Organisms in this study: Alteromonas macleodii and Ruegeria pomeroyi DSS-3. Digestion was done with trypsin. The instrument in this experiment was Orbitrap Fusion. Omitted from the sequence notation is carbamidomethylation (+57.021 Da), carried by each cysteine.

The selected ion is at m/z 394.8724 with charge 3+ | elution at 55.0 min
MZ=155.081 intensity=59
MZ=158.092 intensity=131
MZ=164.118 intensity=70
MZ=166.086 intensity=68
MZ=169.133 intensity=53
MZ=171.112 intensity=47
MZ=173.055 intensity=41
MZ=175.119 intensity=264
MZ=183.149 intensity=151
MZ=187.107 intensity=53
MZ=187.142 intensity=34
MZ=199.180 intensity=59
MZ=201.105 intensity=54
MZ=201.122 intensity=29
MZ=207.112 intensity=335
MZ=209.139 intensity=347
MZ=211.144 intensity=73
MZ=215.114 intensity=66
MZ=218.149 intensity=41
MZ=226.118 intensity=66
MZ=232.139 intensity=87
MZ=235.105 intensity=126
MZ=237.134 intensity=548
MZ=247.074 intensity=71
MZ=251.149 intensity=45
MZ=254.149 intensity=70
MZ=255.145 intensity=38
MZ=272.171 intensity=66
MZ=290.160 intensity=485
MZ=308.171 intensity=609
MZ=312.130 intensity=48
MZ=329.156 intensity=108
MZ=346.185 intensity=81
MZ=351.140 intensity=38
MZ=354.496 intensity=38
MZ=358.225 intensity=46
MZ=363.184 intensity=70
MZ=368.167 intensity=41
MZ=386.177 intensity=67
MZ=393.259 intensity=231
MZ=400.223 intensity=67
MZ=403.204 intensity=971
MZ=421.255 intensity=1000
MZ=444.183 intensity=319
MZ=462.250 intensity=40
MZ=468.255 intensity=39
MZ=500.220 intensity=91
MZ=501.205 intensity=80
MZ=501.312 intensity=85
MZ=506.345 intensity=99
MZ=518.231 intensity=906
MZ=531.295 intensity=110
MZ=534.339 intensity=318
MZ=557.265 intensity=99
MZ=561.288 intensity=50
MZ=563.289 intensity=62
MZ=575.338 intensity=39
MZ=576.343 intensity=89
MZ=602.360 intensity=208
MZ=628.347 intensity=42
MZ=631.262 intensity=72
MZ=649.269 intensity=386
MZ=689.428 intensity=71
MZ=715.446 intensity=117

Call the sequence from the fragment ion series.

A neutral mass of 1181.595 Da follows from the precursor at m/z 394.8724 with charge 3+.

Take water plus a proton (19.018) as the start and read the y series from the C-terminus:
y1 175.119: +156.101 = R
y2 232.139: +57.020 = G
y3 346.185: +114.046 = N
y4 403.204: +57.019 = G
y5 518.231: +115.027 = D
y6 649.269: +131.038 = M
Between the last y ion and the whole peptide (MH+): 533.33 = an open gap

b ions, from the N-terminus, starting at a proton (1.007):
b2 237.134: +236.127 = a mass that would fit H + V
b3 308.171: +71.037 = A
b4 421.255: +113.084 = L/I
b5 534.339: +113.084 = L/I

These steps get as far as [236.127 Da]ALLMDGNGR, leaving the gaps open. L stands for leucine or isoleucine, which have the same mass.

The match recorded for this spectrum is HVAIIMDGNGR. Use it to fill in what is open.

236.127: HV, 236.127 by calculation
Total: 1181.598 Da calculated, 1181.595 Da from the precursor.

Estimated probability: 0.99
Labelled peaks: 175.12 y1, 232.14 y2, 346.19 y3, 403.20 y4, 518.23 y5, 649.27 y6, 237.13 b2, 308.17 b3, 421.26 b4, 534.34 b5, 158.09 y1-NH3, 215.11 y2-NH3, 329.16 y3-NH3, 386.18 y4-NH3, 500.22 y5-H2O, 501.21 y5-NH3, 631.26 y6-H2O, 290.16 b3-H2O, 209.14 a2, 393.26 a4, 506.35 a5, 171.11 internal VA, 173.06 internal DG, 247.07 internal MD